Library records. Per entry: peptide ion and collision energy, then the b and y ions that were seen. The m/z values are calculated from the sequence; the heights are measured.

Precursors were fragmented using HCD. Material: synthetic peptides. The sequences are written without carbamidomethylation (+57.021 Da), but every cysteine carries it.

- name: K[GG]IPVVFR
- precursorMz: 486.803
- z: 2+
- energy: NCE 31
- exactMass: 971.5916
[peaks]
175.119 (I=40) y1;
309.192 (I=50) y5^2+;
322.187 (I=20) y2;
356.229 (I=70) b2;
421.256 (I=30) y3;
520.324 (I=20) y4;
617.377 (I=1000) y5;
730.461 (I=30) y6

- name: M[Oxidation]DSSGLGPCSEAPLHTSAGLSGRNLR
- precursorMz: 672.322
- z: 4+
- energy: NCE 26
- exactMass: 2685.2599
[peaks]
175.119 (I=20) y1;
263.070 (I=350) b2;
350.102 (I=120) b3;
423.565 (I=40) y12^3+;
437.134 (I=50) b4;
461.260 (I=10) y13^3+;
493.611 (I=130) y14^3+;
494.155 (I=40) b5;
515.791 (I=20) y10^2+;
517.290 (I=110) y15^3+;
560.304 (I=20) y16^3+;
566.315 (I=70) y11^2+;
589.315 (I=70) y17^3+;
607.239 (I=120) b6;
634.845 (I=70) y12^2+;
642.659 (I=60) y18^3+;
664.261 (I=60) b7;
675.009 (I=690) y19^3+;
691.387 (I=20) y13^2+;
694.017 (I=1000) y20^3+;
731.711 (I=130) y21^3+;
739.913 (I=670) y14^2+;
750.718 (I=180) y22^3+;
775.432 (I=280) y15^2+;
779.729 (I=240) y23^3+;
808.740 (I=120) y24^3+;
839.953 (I=140) y16^2+;
847.082 (I=30) y25^3+;
883.469 (I=320) y17^2+;
921.344 (I=20) b9;
963.484 (I=120) y18^2+;
1012.011 (I=110) y19^2+;
1040.521 (I=130) y20^2+;
1137.419 (I=20) b11

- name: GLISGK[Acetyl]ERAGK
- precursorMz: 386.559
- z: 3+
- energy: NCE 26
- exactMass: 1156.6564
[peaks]
147.113 (I=20) y1;
171.113 (I=110) b2;
204.134 (I=20) y2;
275.171 (I=10) y3;
284.197 (I=20) b3;
365.714 (I=50) y6^2+;
394.225 (I=260) y7^2+;
431.272 (I=30) y4;
437.741 (I=1000) y8^2+;
494.283 (I=430) y9^2+;
560.315 (I=110) y5;
730.421 (I=30) y6;
787.442 (I=130) y7;
874.474 (I=170) y8

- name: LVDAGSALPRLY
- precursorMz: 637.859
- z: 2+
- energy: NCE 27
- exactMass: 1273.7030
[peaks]
182.081 (I=30) y1;
213.160 (I=390) b2;
295.165 (I=20) y2;
328.187 (I=390) b3;
399.224 (I=90) b4;
451.266 (I=30) y3;
456.245 (I=40) b5;
490.780 (I=10) b10^2+;
531.783 (I=10) y10^2+;
543.277 (I=30) b6;
547.322 (I=10) b11^2+;
548.319 (I=750) y4;
581.317 (I=30) y11^2+;
614.314 (I=80) b7;
661.403 (I=280) y5;
727.398 (I=50) b8;
732.440 (I=300) y6;
819.472 (I=280) y7;
876.494 (I=630) y8;
947.531 (I=280) y9;
980.552 (I=20) b10;
1062.558 (I=1000) y10;
1161.626 (I=50) y11

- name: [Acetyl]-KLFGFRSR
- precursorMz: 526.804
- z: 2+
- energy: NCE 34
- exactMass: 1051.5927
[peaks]
171.113 (I=1000) b1;
175.119 (I=390) y1;
262.151 (I=180) y2;
284.197 (I=730) b2;
311.675 (I=40) y5^2+;
318.181 (I=160) b5^2+;
385.209 (I=320) y6^2+;
418.252 (I=40) y3;
431.265 (I=130) b3;
441.751 (I=990) y7^2+;
565.320 (I=110) y4;
622.342 (I=390) y5;
769.410 (I=550) y6;
791.456 (I=100) b6;
878.488 (I=90) b7;
882.494 (I=150) y7

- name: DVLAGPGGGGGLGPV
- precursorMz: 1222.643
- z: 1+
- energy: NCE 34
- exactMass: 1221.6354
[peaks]
215.103 (I=150) b2;
215.139 (I=550) y2;
272.160 (I=460) y3;
328.187 (I=240) b3;
442.266 (I=60) y5;
456.245 (I=180) b5;
499.287 (I=90) y6;
556.309 (I=90) y7;
613.330 (I=100) y8;
667.341 (I=100) b8;
670.352 (I=60) y9;
724.362 (I=80) b9;
767.405 (I=1000) y10;
781.384 (I=50) b10;
824.426 (I=820) y11;
838.405 (I=160) b11;
895.463 (I=160) y12;
951.489 (I=80) b12;
1008.547 (I=80) y13

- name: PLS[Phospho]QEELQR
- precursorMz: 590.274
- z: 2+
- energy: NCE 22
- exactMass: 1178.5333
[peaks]
175.119 (I=340) y1;
211.144 (I=610) b2;
303.178 (I=250) y2;
378.142 (I=420) b3;
416.262 (I=400) y3;
506.201 (I=50) b4;
545.304 (I=400) y4;
635.244 (I=220) b5;
674.347 (I=420) y5;
764.286 (I=180) b6;
802.405 (I=500) y6;
877.370 (I=130) b7;
969.404 (I=1000) y7;
1005.429 (I=170) b8;
1082.488 (I=130) y8

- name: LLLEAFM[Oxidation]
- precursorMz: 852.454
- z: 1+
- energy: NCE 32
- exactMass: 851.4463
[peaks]
166.053 (I=940) y1;
227.175 (I=890) b2;
313.122 (I=1000) y2;
340.259 (I=210) b3;
384.159 (I=290) y3;
469.302 (I=200) b4;
513.201 (I=100) y4;
540.339 (I=120) b5;
626.285 (I=90) y5

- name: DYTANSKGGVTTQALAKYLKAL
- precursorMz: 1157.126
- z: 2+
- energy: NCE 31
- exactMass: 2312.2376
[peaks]
279.098 (I=303) b2;
331.234 (I=933) y3;
380.145 (I=494) b3;
444.318 (I=348) y4;
451.182 (I=191) b4;
565.225 (I=157) b5;
607.381 (I=438) y5;
652.257 (I=326) b6;
662.312 (I=90) b13^2+;
697.831 (I=270) b14^2+;
735.476 (I=348) y6;
780.352 (I=67) b7;
806.513 (I=337) y7;
831.501 (I=112) y16^2+;
837.374 (I=225) b8;
875.017 (I=202) y17^2+;
894.395 (I=191) b9;
919.598 (I=146) y8;
932.039 (I=146) y18^2+;
935.471 (I=551) b18^2+;
967.557 (I=169) y19^2+;
990.635 (I=202) y9;
992.013 (I=416) b19^2+;
993.464 (I=270) b10;
1018.081 (I=247) y20^2+;
1056.060 (I=854) b20^2+;
1091.579 (I=1000) b21^2+;
1094.511 (I=67) b11;
1099.613 (I=438) y21^2+;
1118.693 (I=124) y10;
1320.789 (I=214) y12;
1394.655 (I=56) b14;
1419.857 (I=79) y13;
1533.900 (I=124) y15

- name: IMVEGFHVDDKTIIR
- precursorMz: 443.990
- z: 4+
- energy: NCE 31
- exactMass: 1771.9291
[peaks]
175.119 (I=210) y1;
201.147 (I=10) y3^2+;
245.132 (I=200) b2;
249.157 (I=90) y6^3+;
251.671 (I=10) y4^2+;
288.203 (I=190) y2;
315.719 (I=60) y5^2+;
366.208 (I=20) y9^3+;
373.232 (I=160) y6^2+;
401.287 (I=250) y3;
430.745 (I=40) y7^2+;
434.238 (I=50) y11^3+;
477.253 (I=20) y12^3+;
480.280 (I=90) y8^2+;
502.335 (I=450) y4;
510.275 (I=90) y13^3+;
548.809 (I=600) y9^2+;
622.343 (I=120) y10^2+;
630.430 (I=210) y5;
650.854 (I=820) y11^2+;
715.375 (I=1000) y12^2+;
745.457 (I=140) y6;
764.910 (I=320) y13^2+;
860.484 (I=380) y7;
959.552 (I=270) y8;
1096.611 (I=60) y9

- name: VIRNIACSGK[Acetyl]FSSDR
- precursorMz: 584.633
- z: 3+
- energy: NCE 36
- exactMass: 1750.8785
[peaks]
175.119 (I=340) y1;
213.160 (I=30) b2;
290.146 (I=30) y2;
369.261 (I=70) b3;
377.178 (I=120) y3;
391.196 (I=30) y6^2+;
464.210 (I=570) y4;
483.304 (I=150) b4;
596.388 (I=220) b5;
611.278 (I=1000) y5;
667.425 (I=340) b6;
781.384 (I=150) y6;
826.912 (I=20) y14^2+;
827.456 (I=90) b7;
838.405 (I=290) y7;
925.437 (I=320) y8;
971.509 (I=120) b9;
1085.468 (I=160) y9;
1141.615 (I=90) b10;
1156.505 (I=30) y10

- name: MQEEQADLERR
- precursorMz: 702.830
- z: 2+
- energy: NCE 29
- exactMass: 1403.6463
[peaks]
175.119 (I=520) y1;
260.106 (I=430) b2;
331.220 (I=690) y2;
389.149 (I=180) b3;
444.238 (I=400) y7^2+;
508.760 (I=530) y8^2+;
518.192 (I=160) b4;
573.347 (I=1000) y4;
832.314 (I=450) b7;
1016.512 (I=60) y8;
1074.441 (I=200) b9;
1145.555 (I=50) y9;
1230.542 (I=260) b10

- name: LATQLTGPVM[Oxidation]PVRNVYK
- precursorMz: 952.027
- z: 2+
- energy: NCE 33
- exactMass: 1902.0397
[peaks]
147.113 (I=203) y1;
185.128 (I=625) b2;
286.176 (I=297) b3;
310.176 (I=531) y2;
409.245 (I=109) y3;
414.235 (I=625) b4;
523.287 (I=94) y4;
527.319 (I=266) b5;
609.837 (I=62) y10^2+;
628.366 (I=141) b6;
638.348 (I=156) y11^2+;
679.389 (I=312) y5;
685.388 (I=94) b7;
688.871 (I=141) y12^2+;
745.413 (I=141) y13^2+;
809.443 (I=62) y14^2+;
859.967 (I=94) y15^2+;
875.510 (I=1000) y7;
881.509 (I=78) b9;
895.485 (I=78) y16^2+;
1022.545 (I=266) y8;
1028.544 (I=31) b10;
1121.614 (I=47) y9;
1218.666 (I=422) y10;
1275.688 (I=797) y11;
1376.735 (I=797) y12;
1489.820 (I=219) y13;
1494.810 (I=47) b14;
1617.878 (I=31) y14